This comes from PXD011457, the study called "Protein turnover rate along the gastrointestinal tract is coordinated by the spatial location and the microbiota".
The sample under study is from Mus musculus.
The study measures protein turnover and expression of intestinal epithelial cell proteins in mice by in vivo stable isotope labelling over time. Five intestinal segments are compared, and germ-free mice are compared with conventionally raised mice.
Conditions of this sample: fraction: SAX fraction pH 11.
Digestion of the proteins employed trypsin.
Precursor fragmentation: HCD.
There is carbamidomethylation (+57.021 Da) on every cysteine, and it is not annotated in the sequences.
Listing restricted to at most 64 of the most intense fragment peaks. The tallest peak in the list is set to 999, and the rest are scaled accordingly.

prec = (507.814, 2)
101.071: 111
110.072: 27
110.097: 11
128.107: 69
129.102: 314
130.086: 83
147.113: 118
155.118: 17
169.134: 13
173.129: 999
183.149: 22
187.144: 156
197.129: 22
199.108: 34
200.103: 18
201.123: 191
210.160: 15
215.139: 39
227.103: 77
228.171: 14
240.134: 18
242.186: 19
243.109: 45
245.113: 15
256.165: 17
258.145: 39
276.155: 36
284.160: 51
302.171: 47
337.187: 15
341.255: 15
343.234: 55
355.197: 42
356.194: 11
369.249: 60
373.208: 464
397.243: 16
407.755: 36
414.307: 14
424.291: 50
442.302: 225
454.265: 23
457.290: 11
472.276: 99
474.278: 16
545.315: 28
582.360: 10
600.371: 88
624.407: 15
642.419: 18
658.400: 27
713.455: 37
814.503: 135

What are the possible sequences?
TVTIKVPEK
Reliability: near certain, 99%
Competing matches: none

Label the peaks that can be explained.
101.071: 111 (n/a)
110.072: 27 (n/a)
110.097: 11 (n/a)
128.107: 69 (n/a)
129.102: 314 (y1-H2O)
130.086: 83 (y1-NH3)
147.113: 118 (y1)
155.118: 17 (n/a)
169.134: 13 (int VP-CO)
173.129: 999 (a2)
183.149: 22 (n/a)
187.144: 156 (int TI-CO)
197.129: 22 (int VP)
199.108: 34 (int PE-CO)
200.103: 18 (n/a)
201.123: 191 (b2)
210.160: 15 (n/a)
215.139: 39 (int TI)
227.103: 77 (int PE)
228.171: 14 (int KV)
240.134: 18 (n/a)
242.186: 19 (int IK)
243.109: 45 (n/a)
245.113: 15 (n/a)
256.165: 17 (n/a)
258.145: 39 (y2-H2O)
276.155: 36 (y2)
284.160: 51 (b3-H2O)
302.171: 47 (b3)
337.187: 15 (n/a)
341.255: 15 (int IKV)
343.234: 55 (int TIK)
355.197: 42 (y3-H2O)
356.194: 11 (n/a)
369.249: 60 (n/a)
373.208: 464 (y3)
397.243: 16 (b4-H2O)
407.755: 36 (y7^2)
414.307: 14 (n/a)
424.291: 50 (n/a)
442.302: 225 (int VTIK)
454.265: 23 (y4-H2O)
457.290: 11 (y8^2)
472.276: 99 (y4)
474.278: 16 (n/a)
545.315: 28 (n/a)
582.360: 10 (y5-H2O)
600.371: 88 (y5)
624.407: 15 (b6-H2O)
642.419: 18 (b6)
658.400: 27 (n/a)
713.455: 37 (y6)
814.503: 135 (y7)

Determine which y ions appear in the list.
y1, y2, y3, y4, y5, y6, y7 and y8.

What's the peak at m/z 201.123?
m/z 201.123 is identified as b2, representing the first 2 residues (TV), charge 1+.